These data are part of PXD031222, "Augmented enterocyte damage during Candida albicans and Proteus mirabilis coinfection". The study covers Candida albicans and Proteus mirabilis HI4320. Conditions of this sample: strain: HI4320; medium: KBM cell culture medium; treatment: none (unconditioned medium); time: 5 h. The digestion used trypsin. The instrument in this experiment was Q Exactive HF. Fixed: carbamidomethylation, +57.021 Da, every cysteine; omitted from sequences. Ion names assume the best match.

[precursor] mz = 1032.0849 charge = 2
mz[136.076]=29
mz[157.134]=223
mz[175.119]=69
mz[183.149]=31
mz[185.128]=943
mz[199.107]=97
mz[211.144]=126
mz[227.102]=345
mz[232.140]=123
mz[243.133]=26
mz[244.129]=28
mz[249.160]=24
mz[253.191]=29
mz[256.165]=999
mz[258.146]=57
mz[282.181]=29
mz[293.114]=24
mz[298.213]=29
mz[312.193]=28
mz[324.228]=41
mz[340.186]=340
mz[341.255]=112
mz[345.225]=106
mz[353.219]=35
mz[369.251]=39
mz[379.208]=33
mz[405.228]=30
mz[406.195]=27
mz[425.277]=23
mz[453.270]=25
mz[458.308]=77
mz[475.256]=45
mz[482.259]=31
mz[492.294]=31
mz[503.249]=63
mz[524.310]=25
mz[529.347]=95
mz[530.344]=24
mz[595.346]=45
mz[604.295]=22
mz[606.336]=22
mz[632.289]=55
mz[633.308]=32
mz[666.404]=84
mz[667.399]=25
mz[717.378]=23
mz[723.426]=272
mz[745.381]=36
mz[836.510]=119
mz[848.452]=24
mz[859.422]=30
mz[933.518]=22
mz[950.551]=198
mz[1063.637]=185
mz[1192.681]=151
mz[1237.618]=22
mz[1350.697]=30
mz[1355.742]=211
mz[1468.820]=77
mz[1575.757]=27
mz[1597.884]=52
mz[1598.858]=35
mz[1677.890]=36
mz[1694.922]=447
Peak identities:
mz,ion
136.08,imm Y
157.13,a2
175.12,y1
183.15,int LP-28
185.13,b2
199.11,int PE-28
211.14,int LP
227.10,int PE
232.14,y2
243.13,int EL
256.17,b3
282.18,int ALP
293.11,int YE
298.21,int AII
340.19,int LPE
341.26,a4
345.23,y3
353.22,int AALP
369.25,b4
379.21,int IGHA
406.20,int ELY
453.27,int LPEL
458.31,y4
503.25,int PELY
529.35,y5
595.35,b6
632.29,int PELYE
666.40,y6
723.43,y7
745.38,int PELYEL
836.51,y8
933.52,y9-17
950.55,y9
1063.64,y10
1192.68,y11
1355.74,y12
1468.82,y13
1677.89,y15-17
1694.92,y15
Best match: IAALPELYELNIGHAIIGR
Certainty: high, 99%
Calculated mass: 2062.1575 Da
Bonds covered: 16 of 18
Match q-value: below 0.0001
Protein match: Pyridoxine 5'-phosphate synthase (pdxJ, B4F044)
Precursor neutral mass: 2062.155 Da
Residues whose order the peaks leave open: I1-A2, P5-E6